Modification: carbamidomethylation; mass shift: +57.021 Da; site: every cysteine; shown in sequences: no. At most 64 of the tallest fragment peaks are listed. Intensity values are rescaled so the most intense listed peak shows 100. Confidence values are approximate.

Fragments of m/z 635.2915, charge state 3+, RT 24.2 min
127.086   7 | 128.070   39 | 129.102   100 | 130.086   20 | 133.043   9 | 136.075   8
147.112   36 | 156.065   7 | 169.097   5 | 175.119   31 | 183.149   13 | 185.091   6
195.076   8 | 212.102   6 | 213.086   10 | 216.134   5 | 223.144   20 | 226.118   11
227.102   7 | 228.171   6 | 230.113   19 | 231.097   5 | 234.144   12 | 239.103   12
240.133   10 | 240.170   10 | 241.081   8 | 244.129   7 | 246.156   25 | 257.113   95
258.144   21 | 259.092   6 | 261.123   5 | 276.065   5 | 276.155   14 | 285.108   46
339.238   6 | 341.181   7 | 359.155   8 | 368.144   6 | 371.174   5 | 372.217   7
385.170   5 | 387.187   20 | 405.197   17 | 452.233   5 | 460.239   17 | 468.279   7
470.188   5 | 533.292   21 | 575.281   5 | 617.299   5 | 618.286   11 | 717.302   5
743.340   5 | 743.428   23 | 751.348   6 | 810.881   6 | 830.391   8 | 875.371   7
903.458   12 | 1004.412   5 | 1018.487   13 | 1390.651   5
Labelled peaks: 128.070 = a1, 129.102 = y1-H2O, 130.086 = y1-NH3, 133.043 = C(cam) immonium, 147.112 = y1, 156.065 = b1, 212.102 = int TQ-H2O, 213.086 = int ET-H2O, 216.134 = int DK-CO, 230.113 = int TQ, 231.097 = int ET, 241.081 = int EE-H2O, 244.129 = int DK, 257.113 = a2, 258.144 = y2-H2O, 259.092 = int EE, 276.065 = int DC, 276.155 = y2, 285.108 = b2, 339.238 = int PIK, 359.155 = int ETQ, 368.144 = b3-H2O, 371.174 = int CPI, 372.217 = y6²⁺, 387.187 = y3-H2O, 405.197 = y3, 452.233 = y7²⁺, 468.279 = int PIKE, 533.292 = y4, 743.428 = y6, 751.348 = y12-NH3²⁺, 903.458 = y7, 1018.487 = y8, 1390.651 = y11
First choice: [+26.0157]-EETQEDKDCPIKEEK
Confidence in the match: 0.85
Mods: an acetaldehyde adduct on the N-terminus | Calculated monoisotopic mass: 1902.8517 Da | Share of listed intensity explained: 68% | Bond coverage: 10 of 14 | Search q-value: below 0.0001 | Species: Homo sapiens | Observed mass: 1902.853 Da | Order taken from the database: T3-Q4, E5-K7, P10-I11

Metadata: Taxon: Homo sapiens. Recorded for this sample: strain: OCI-AML5; material: cells. The proteins had been digested by trypsin. Instrument = Q Exactive HF; fragmentation = HCD.